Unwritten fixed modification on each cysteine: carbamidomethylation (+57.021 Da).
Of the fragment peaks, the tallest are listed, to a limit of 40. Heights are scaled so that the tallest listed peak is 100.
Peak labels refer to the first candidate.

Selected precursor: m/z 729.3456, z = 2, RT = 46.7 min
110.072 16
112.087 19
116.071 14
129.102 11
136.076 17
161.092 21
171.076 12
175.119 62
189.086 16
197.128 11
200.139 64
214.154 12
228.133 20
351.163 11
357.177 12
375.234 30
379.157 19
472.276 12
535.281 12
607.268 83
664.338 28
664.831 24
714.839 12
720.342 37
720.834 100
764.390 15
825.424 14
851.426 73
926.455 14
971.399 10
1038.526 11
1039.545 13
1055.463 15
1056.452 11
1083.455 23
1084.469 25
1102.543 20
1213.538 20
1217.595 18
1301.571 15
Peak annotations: y1 at 175.119 | y3 at 375.234 | y6 at 764.390 | y7 at 851.426 | b2 at 228.133 | b3 at 379.157 | b5 at 607.268 | b9 at 1083.455 | y10-NH3 at 1213.538 | a2 at 200.139 | a3 at 351.163 | a9 at 1055.463 | parent-H2O 2+ at 720.342 | parent-NH3 2+ at 720.834 | imm R-NH3 at 112.087 | imm Y at 136.076
Sequences that fit:
#1 NIEIDSPYEISR with a sodium ion in place of a proton (+21.982 Da) (unlocalised) (confidence 90%)
Taxon: Homo sapiens
Neutral mass: 1456.677 Da

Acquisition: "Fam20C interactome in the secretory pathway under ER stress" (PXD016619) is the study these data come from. Sample: Homo sapiens. Experimental condition: strain: HepG2; material: cells; genotype: FLAG-tagged Fam20C overexpression; extract: anti-FLAG immunoprecipitation, in-gel digest. Digest: trypsin. For these measurements the instrument was Q Exactive and fragmentation was done by HCD.